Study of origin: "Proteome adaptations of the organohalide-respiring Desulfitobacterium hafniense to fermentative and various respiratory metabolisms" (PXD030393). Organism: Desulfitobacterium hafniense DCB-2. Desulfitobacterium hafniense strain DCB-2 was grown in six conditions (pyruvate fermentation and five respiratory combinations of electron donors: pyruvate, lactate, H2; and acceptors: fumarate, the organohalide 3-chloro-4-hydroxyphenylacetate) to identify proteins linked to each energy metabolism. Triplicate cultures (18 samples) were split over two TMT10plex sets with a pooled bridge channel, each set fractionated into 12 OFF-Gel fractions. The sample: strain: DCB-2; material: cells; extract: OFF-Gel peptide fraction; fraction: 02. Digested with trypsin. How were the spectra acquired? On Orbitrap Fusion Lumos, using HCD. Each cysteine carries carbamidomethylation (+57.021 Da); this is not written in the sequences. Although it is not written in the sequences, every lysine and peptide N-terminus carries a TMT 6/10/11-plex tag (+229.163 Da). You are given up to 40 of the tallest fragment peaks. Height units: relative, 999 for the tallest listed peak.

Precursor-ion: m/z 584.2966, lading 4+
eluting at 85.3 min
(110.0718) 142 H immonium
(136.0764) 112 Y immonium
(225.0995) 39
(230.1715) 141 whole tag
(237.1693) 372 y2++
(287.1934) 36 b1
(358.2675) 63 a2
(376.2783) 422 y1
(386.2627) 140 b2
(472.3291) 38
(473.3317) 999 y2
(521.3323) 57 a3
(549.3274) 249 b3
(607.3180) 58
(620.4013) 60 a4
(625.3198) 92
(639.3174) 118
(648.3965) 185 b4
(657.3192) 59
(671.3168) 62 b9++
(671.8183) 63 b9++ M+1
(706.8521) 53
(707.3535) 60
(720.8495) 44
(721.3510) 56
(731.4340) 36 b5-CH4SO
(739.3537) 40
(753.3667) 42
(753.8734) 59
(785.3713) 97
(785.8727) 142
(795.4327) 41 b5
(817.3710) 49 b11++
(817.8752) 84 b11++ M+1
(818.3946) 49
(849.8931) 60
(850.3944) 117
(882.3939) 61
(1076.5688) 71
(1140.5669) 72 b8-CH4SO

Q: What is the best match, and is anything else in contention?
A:
1) GVYVM[+15.9949]M[+15.9949]FDHYEEVPK 99%

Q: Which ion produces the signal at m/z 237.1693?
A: The ion y2++ accounts for m/z 237.1693: the last 2 residues (PK), charge 2+.

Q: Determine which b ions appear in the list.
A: b1, b2, b3, b4, b5, b9 and b11.

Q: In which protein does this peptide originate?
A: Elongation factor G (fusA, B8G1W3), residues 665 to 679.